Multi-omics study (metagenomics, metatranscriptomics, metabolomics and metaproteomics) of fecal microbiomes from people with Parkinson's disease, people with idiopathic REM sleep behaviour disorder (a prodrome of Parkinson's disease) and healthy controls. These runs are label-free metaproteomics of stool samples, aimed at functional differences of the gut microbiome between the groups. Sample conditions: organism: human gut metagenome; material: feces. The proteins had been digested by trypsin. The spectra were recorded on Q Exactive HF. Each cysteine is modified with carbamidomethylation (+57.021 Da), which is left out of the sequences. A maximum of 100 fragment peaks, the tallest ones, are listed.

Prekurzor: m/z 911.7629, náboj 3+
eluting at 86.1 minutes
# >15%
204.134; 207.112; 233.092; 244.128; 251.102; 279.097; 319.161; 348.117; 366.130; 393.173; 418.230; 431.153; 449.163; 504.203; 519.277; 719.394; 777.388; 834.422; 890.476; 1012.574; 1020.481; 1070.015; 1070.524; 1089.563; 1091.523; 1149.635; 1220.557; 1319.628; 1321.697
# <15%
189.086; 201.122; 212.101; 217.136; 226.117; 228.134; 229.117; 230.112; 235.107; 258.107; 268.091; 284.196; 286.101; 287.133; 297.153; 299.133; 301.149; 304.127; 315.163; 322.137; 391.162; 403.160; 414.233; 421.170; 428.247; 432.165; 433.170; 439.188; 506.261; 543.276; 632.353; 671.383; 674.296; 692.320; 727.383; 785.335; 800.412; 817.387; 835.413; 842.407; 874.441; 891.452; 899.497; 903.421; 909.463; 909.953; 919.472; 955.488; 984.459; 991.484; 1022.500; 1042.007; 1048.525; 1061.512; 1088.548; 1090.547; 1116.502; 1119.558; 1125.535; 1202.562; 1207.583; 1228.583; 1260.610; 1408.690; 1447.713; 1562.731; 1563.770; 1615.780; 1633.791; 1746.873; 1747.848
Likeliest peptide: YDSTQGKYALADTVT[Formyl]AGEDSITVDGK
Match confidence: 0.90
Could also be: n/a
Modified residues: formylation on T15
Formula: C116H181N29O47
Share of listed intensity explained: 54%
Cleavages seen: 14 of 25
Observed mass: 2732.267 Da
Order not shown by the fragments: Y1-D2, T4-Q5, G6-T13, G17-E18, G25-K26
What each peak is: y2 204.134, y3 319.161, y4 418.230, y5 519.277, y6 632.353, y7 719.394, y8 834.422, y10 1020.481, y11 1091.523, y12 1220.557, y13 1319.628, y21^2 1070.015, b2 279.097, b3 366.130, y3-18 301.149, y8-17 817.387, y12-18 1202.562, y21-17^2 1061.512, y22-17^2 1125.535, b3-18 348.117, b4-18 449.163, a2 251.102, int. ST 189.086, int. TV 201.122, int. YA-28 207.112, int. TQ-18 212.101, int. VT[Formyl] 229.117, int. TQ 230.112, int. YA 235.107, int. T[Formyl]AG 258.107, int. TQG 287.133, y21^2 13C 1070.524